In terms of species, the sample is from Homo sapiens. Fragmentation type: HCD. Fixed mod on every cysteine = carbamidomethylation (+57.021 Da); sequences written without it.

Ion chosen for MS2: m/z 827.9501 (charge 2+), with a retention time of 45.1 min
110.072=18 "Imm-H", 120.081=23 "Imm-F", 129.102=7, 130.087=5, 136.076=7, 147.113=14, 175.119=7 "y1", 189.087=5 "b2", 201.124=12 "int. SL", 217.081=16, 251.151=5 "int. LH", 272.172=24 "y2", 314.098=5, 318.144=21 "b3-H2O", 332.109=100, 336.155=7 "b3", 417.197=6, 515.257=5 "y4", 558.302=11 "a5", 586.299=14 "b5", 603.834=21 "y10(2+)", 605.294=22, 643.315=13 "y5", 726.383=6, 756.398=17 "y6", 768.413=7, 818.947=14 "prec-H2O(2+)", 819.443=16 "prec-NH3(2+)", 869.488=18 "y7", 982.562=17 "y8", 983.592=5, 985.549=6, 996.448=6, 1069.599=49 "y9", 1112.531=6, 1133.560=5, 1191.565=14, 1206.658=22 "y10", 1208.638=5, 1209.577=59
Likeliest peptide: TSFLHSLIIQNEPR (99%)
Mass error: +1.1 ppm; Intensity explained: 53%; Protein match: F-box only protein 4 (FBXO4, Q9UKT5); Position in protein: 165-178; Residues whose order the peaks leave open: T1-S2, N11-E12